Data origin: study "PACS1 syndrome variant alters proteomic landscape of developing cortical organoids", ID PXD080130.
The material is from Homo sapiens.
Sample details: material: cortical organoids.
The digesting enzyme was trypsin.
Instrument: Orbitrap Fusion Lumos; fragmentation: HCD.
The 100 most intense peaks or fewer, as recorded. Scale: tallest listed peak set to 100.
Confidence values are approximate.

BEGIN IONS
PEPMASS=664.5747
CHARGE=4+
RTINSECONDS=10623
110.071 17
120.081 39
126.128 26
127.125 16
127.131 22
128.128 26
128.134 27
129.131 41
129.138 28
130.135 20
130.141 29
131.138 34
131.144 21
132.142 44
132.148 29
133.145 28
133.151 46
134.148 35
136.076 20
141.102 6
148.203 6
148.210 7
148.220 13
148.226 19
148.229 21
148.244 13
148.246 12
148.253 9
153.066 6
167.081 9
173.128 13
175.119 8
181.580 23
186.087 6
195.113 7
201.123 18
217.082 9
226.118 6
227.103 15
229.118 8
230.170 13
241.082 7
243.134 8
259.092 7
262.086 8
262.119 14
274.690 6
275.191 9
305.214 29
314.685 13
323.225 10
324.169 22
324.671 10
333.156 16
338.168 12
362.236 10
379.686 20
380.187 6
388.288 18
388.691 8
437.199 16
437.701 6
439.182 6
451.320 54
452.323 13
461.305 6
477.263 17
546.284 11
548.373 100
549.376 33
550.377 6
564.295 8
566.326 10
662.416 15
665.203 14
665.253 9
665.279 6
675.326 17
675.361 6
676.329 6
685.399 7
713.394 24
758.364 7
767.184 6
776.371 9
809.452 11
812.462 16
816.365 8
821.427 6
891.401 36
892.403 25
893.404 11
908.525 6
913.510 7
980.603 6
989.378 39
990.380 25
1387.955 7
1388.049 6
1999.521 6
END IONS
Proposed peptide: [TMTpro]-GDSET[Phospho]DLEALFNAVM[Oxidation]NPK[TMTpro], probability 0.60 or [TMTpro]-GDS[Phospho]ETDLEALFNAVM[Oxidation]NPK[TMTpro], probability 0.40
Source protein: Transcriptional coactivator YAP1 (YAP1, P46937)
Residues: 59-76
Peak identities (first sequence):
  548.373 y2
  451.320 y1
  133.151 tag reporter
  132.142 tag reporter
  129.131 tag reporter
  120.081 immonium F
  989.378 b6
  891.401 b6-H3PO4
  134.148 tag reporter
  131.138 tag reporter
  549.376 y2 13C
  305.214 whole tag
  130.141 tag reporter
  132.148 tag reporter
  133.145 tag reporter
  129.138 tag reporter
  128.134 tag reporter
  128.128 tag reporter
  126.128 tag reporter
  990.380 b6 13C
  892.403 b6-H3PO4 13C
  127.131 tag reporter
  131.144 tag reporter
  130.135 tag reporter
  675.326 b4-H2O
  477.263 b2
  333.156 internal FNA
  127.125 tag reporter
  662.416 y3
  452.323 y1 13C
  893.404 b6-H3PO4 13C2
  809.452 y4
  546.284 b3-H2O
  362.236 b1
  776.371 b5-H3PO4
  564.295 b3
  676.329 b4-H2O 13C
  550.377 y2 13C2
  274.690 y2(2+)
  908.525 y5